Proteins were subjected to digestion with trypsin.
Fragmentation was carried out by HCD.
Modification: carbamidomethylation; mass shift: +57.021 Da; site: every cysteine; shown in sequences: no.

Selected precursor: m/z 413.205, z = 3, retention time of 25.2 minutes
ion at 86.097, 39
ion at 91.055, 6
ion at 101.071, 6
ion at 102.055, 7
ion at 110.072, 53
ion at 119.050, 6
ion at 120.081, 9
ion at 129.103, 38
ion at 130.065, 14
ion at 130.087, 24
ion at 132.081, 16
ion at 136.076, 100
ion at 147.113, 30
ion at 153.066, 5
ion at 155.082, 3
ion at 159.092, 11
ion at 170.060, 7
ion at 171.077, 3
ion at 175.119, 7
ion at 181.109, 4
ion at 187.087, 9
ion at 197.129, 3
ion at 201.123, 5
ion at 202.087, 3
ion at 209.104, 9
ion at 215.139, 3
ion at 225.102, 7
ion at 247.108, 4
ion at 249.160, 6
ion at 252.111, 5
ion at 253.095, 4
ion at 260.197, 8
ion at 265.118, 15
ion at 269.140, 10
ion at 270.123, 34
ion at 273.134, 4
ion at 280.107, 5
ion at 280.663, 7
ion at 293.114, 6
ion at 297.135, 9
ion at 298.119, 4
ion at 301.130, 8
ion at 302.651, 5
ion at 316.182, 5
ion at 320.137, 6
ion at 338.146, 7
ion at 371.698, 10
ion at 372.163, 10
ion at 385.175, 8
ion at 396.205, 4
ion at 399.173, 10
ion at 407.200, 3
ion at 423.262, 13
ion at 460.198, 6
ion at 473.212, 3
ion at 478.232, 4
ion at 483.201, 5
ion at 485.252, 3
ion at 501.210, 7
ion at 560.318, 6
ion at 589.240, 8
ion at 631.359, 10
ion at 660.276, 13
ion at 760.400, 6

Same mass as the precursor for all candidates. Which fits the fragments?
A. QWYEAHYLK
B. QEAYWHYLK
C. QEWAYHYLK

A; QWYEAHYLK. Matched b and y ions: 8 for A, 5 for B and 5 for C.

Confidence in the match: 0.99
Explained peaks:
ion	m/z
y1 +K	147.11
y2 +L	260.20
y3 +Y	423.26
y4 +H	560.32
y4^2	280.66
y5 +A	631.36
y5^2	316.18
y6 +E	760.40
y1-H2O	129.10
y1-NH3	130.09
y6-H2O^2	371.70
b2-H2O	297.14
b2-NH3	298.12
b3-H2O	460.20
b4-H2O	589.24
b5-H2O	660.28
b6-H2O^2	399.17
a1	101.07
prec-H2O^3	407.20
AH-CO internal	181.11
AH internal	209.10
YE-CO internal	265.12
HY-CO internal	273.13
YE internal	293.11
HY internal	301.13
EAH-H2O internal	320.14
EAH internal	338.15
AHYL internal	485.25
YEAH internal	501.21
immonium L/I	86.10
immonium E	102.06
immonium H	110.07
immonium Y	136.08
immonium W	159.09